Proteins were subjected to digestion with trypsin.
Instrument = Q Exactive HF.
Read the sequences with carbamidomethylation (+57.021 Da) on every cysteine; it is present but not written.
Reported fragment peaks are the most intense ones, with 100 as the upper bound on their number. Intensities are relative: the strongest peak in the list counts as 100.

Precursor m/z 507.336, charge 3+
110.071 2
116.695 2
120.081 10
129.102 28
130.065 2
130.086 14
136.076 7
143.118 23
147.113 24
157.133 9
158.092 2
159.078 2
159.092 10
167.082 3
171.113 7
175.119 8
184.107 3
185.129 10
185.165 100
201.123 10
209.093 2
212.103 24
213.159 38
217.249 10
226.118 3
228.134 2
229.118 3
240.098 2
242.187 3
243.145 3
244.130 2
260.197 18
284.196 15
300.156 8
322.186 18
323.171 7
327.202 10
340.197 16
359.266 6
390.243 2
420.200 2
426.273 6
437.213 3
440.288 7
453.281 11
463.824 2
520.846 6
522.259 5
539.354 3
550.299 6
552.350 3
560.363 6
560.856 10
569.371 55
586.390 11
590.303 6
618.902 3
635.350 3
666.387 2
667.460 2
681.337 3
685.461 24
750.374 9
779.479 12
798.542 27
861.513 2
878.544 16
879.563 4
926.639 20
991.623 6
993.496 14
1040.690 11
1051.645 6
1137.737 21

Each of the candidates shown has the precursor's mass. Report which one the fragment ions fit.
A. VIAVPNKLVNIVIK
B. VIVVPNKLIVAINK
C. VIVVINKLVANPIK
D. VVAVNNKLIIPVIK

Chosen: A (VIAVPNKLVNIVIK).

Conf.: 0.99
Ion assignments:
- y1, 147.113
- y2, 260.197
- y3, 359.266
- y5, 586.390
- y6, 685.461
- y7, 798.542
- y8, 926.639
- y8²⁺, 463.824
- y9, 1040.690
- y9²⁺, 520.846
- y10, 1137.737
- y10²⁺, 569.371
- y11²⁺, 618.902
- b2, 213.159
- b3, 284.196
- y1-H2O, 129.102
- y1-NH3, 130.086
- y2-H2O, 242.187
- y10-NH3²⁺, 560.856
- a2, 185.165
- internal AV-CO, 143.118
- internal IA-CO, 157.133
- internal AV, 171.113
- internal PN-CO, 184.107
- internal IA, 185.129
- internal PN, 212.103
- internal NI, 228.134
- internal NK, 243.145
- internal LVN, 327.202
- internal PNK, 340.197
- internal VNIV, 426.273
- internal LVNI, 440.288
- internal PNKL, 453.281
- internal PNKLV, 552.350